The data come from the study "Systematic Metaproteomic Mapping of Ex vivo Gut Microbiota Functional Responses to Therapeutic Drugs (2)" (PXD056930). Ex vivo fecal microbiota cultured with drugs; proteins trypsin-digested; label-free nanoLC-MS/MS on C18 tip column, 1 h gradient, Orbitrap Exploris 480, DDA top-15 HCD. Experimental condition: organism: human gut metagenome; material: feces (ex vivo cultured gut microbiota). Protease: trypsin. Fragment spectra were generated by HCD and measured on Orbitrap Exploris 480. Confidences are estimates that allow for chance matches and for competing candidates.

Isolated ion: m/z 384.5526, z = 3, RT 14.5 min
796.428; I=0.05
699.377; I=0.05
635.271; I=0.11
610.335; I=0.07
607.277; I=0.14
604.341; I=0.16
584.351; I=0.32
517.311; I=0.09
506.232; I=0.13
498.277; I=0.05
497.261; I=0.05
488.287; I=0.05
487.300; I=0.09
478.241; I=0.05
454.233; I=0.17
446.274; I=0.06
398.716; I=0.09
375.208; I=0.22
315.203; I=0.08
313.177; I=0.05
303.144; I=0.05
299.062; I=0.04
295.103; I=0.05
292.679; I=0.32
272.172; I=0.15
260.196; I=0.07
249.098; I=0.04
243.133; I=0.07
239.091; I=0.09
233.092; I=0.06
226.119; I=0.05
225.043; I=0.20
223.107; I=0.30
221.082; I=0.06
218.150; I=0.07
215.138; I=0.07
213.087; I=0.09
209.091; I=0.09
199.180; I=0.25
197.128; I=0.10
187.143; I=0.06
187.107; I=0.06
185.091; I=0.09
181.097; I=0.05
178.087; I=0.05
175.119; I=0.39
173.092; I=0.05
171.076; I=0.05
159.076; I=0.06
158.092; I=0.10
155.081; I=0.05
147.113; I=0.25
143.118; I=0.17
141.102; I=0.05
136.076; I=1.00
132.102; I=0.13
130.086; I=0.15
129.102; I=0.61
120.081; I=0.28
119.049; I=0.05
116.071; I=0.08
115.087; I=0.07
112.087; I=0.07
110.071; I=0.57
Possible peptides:
1) LIEPDPSKPR: confident
Precursor mass error: +1.2 ppm
Explained intensity: 23%
Cleavages seen: 6 of 9
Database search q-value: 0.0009
Residues whose order the peaks leave open: L1-E3, S7-K8
Peak labels: imm. R-17 112.087, y1-17 158.092, y1 175.119, a2 199.180, y2 272.172, y5(2+) 292.679, y7(2+) 398.716, y8-18(2+) 454.233, y4 487.300, y5 584.351, y6 699.377, y7 796.428